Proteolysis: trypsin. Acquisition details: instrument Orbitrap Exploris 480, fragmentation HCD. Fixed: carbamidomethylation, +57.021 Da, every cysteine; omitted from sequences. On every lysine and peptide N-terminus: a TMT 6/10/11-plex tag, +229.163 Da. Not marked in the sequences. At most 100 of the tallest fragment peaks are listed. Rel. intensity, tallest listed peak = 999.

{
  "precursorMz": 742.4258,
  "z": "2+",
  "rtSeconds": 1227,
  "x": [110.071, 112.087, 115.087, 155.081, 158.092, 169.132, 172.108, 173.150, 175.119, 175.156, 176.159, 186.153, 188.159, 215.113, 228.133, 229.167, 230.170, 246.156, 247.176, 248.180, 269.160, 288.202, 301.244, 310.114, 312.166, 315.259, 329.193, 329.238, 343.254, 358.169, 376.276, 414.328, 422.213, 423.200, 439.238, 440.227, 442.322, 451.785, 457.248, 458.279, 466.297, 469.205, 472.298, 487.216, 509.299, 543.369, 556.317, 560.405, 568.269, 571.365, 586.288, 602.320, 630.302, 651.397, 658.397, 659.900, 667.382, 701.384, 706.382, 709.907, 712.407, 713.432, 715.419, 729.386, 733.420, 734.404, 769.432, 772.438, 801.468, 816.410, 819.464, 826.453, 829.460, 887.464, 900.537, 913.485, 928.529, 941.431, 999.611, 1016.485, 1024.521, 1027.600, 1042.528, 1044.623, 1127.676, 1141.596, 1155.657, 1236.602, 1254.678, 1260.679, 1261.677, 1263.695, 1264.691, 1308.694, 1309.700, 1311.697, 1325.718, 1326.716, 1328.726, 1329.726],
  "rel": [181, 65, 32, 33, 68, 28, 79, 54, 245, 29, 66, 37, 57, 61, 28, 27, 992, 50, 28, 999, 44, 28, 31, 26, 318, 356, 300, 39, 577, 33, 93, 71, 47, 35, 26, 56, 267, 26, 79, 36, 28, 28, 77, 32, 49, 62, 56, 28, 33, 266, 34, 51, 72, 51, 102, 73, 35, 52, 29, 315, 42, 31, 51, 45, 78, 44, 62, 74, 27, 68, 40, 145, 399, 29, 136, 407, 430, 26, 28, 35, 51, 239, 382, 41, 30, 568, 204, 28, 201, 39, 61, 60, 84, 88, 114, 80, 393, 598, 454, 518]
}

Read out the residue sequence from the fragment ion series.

Precursor m/z 742.4258 at 2+ works out to 1482.837 Da neutral mass.

y-ion series, C-terminus onward, starting at 19.018 (water plus a proton):
y1 175.119: +156.101 = R
y3 329.193: +154.074 = a gap (could be G + P, in either order)
y4 457.248: +128.055 = Q
y5 556.317: +99.069 = V
y? 712.407: +156.090 = a gap (could be R, or G + V, in either order)
y? 769.432: +57.025 = G
y? 826.453: +57.021 = G
y? 913.485: +87.032 = S
y? 1042.528: +129.043 = E
y? 1141.596: +99.068 = V
Final y -> MH+: 342.25 = L/I with the terminal +229.16

The b ladder begins at 1.007 (a proton) and is read from the N-terminus:
b1 343.254: +342.247 = L/I with the terminal +229.16
b2 442.322: +99.068 = V
b3 571.365: +129.043 = E
b4 658.397: +87.032 = S
b5 715.419: +57.022 = G
b6 772.438: +57.019 = G
b7 829.460: +57.022 = G
b8 928.529: +99.069 = V
b9 1027.600: +99.071 = V
b10 1155.657: +128.057 = Q
The gap from the last b ion to the whole peptide (MH+, less water) is 310.18, which corresponds to a stretch of undetermined residues

Sequence with mass gaps: LVESGGGVVQ<154.074>R. Mass does not tell L from I, so L stands for either.

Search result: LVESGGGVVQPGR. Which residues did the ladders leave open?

The gap of 154.074 is PG, calculated 154.074.
The peptide's calculated mass is 1482.836 Da.

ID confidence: firm, 99%
Fragment matches:
230.17: intact tag
343.25: b1
1141.60: y12
928.53: b8
913.49: y10
829.46: b7
1042.53: y11
315.26: a1
312.17: y3-NH3
329.19: y3
442.32: b2
571.37: b3
175.12: y1
1027.60: b9
1155.66: b10
826.45: y9
900.54: a8
658.40: b4
457.25: y4
733.42: precursor-H2O^2
772.44: b6
414.33: a2
158.09: y1-NH3
112.09: immonium R-NH3
769.43: y8
543.37: a3
215.11: y2-NH3
440.23: y4-NH3
556.32: y5
715.42: b5
1024.52: y11-H2O
712.41: y7
155.08: PG internal
228.13: VQ internal
801.47: a7
439.24: y4-H2O